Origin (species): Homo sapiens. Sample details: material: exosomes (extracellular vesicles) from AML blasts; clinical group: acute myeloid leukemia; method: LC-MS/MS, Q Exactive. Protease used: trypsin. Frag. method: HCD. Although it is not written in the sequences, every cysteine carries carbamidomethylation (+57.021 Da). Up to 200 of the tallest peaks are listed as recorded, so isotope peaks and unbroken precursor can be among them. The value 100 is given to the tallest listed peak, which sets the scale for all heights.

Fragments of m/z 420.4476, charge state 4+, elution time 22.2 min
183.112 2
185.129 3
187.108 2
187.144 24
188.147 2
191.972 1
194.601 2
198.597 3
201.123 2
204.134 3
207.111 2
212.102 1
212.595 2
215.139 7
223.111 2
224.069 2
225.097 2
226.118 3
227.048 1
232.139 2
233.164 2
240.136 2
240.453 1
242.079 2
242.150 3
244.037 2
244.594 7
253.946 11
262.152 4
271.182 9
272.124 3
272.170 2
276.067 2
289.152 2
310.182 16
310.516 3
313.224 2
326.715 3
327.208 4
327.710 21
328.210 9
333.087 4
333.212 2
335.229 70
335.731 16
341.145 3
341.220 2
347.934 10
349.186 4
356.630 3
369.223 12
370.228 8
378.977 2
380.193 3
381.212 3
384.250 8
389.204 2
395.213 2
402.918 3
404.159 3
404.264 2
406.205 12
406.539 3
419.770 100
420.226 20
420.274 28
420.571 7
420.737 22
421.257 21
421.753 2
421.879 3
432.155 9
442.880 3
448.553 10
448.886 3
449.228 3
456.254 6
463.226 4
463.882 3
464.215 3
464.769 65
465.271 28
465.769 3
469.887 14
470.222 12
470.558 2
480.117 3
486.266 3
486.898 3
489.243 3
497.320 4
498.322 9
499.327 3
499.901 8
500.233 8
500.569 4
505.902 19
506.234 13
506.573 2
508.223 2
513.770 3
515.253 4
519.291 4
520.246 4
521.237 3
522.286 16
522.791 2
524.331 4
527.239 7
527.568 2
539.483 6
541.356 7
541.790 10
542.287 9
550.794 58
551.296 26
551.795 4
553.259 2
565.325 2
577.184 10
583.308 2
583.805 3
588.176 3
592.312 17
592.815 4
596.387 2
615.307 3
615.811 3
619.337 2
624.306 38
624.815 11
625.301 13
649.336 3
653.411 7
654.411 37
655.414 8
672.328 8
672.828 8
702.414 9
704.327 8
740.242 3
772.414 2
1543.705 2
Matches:
1) VGDCM[+15.9949]GDSGDKPLRR, probability 0.99
Modifications: oxidation on M5
Elemental formula: C65H111N23O25S2
Monoisotopic mass: 1677.7563 Da
Mass error: +3.0 ppm
Matched intensity: 42%
From protein: Sodium-dependent phosphate transporter 1 (SLC20A1, Q8WUM9)
Fragment ions: 541.356 -> y4 | 271.182 -> y4²⁺ | 335.229 -> y5²⁺ | 464.769 -> y8²⁺ | 310.182 -> y8³⁺ | 522.286 -> y9²⁺ | 550.794 -> y10²⁺ | 624.306 -> y11²⁺ | 704.327 -> y12²⁺ | 469.887 -> y12³⁺ | 527.239 -> y14³⁺ | 272.124 -> b3 | 432.155 -> b4 | 524.331 -> y4-NH3 | 326.715 -> y5-NH3²⁺ | 456.254 -> y8-NH3²⁺ | 513.770 -> y9-NH3²⁺ | 541.790 -> y10-H2O²⁺ | 592.312 -> y11-CH4SO²⁺ | 615.307 -> y11-H2O²⁺ | 672.328 -> y12-CH4SO²⁺ | 404.159 -> a4 | 276.067 -> internal-DC | 333.087 -> internal-GDC | 310.516 -> y8³⁺+i | 335.731 -> y5²⁺+i | 465.271 -> y8²⁺+i | 465.769 -> y8²⁺+2i | 470.222 -> y12³⁺+i | 470.558 -> y12³⁺+2i | 522.791 -> y9²⁺+i | 542.287 -> y10-H2O²⁺+i | 551.296 -> y10²⁺+i | 551.795 -> y10²⁺+2i | 592.815 -> y11-CH4SO²⁺+i | 615.811 -> y11-H2O²⁺+i | 672.828 -> y12-CH4SO²⁺+i